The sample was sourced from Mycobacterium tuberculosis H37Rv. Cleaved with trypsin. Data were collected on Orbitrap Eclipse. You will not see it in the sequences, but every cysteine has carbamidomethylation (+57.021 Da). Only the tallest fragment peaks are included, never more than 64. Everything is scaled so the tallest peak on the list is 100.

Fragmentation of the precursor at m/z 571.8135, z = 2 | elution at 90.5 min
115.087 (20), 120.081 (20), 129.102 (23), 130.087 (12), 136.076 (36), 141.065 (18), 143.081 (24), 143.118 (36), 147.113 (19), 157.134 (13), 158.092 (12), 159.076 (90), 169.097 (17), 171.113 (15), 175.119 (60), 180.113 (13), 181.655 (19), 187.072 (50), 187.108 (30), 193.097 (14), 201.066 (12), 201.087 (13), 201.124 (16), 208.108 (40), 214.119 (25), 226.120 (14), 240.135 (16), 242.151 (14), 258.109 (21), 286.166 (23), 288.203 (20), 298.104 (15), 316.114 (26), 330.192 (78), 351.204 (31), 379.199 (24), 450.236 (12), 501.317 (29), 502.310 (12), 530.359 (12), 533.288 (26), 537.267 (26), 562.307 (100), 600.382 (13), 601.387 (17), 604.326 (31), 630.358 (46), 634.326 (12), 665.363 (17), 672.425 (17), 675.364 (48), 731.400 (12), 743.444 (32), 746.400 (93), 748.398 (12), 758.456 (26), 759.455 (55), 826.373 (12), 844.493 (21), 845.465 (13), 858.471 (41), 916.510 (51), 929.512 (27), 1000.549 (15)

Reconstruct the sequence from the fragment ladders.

Precursor: m/z 571.8135; charge: 2+; neutral mass: 1141.612 Da.

y-ion series, C-terminus onward, starting at 19.018 (water plus a proton):
y1 175.119: +156.101 = R
y ion 501.317: +326.198 = unidentified residues
y ion 630.358: +129.041 = E
y ion 743.444: +113.086 = L/I
y ion 858.471: +115.027 = D
y ion 929.512: +71.041 = A
y ion 1000.549: +71.037 = A
MH+ exceeds the last y ion by 142.07, corresponding to a gap consistent with A + A

b ladder from the N-terminus, baseline proton = 1.007:
b2 143.081: +142.074 = a gap consistent with A + A
b3 214.119: +71.038 = A

Result: <gap 142.074>AADLE<gap 326.198>R, incomplete where a mass is shown. L is written for L/I.

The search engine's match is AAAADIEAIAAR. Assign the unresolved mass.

AA weighs 142.074, for the gap of 142.074.
AIAA weighs 326.195, for the gap of 326.198.
Its calculated mass is 1141.609 Da, and the precursor gives 1141.612.

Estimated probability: 98%
Annotation: 175.12: y(1); 630.36: y(6); 858.47: y(8); 743.44: y(7); 501.32: y(5); 929.51: y(9); 214.12: b(3); 143.08: b(2); 115.09: a(2); 1000.55: y(10); 158.09: y(1)-NH3